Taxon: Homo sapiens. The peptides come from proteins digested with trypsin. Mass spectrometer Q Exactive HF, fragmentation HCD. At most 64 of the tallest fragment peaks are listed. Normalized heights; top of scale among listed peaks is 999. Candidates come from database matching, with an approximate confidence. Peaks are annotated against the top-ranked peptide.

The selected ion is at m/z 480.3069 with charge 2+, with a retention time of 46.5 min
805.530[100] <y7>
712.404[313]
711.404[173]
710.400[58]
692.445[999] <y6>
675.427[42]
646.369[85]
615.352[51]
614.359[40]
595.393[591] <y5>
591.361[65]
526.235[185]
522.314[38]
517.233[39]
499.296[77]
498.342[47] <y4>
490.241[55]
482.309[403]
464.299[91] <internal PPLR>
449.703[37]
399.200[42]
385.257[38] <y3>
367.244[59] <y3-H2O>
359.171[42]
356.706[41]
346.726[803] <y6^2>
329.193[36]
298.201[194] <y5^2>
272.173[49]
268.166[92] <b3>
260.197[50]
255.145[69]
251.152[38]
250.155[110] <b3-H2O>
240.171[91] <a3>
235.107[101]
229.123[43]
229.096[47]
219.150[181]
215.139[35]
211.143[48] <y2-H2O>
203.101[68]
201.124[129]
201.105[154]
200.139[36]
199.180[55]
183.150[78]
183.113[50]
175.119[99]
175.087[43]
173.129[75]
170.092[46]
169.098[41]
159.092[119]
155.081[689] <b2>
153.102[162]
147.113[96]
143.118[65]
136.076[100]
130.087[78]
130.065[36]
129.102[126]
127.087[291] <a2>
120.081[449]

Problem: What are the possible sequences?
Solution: GPLPPLRPL (0.99)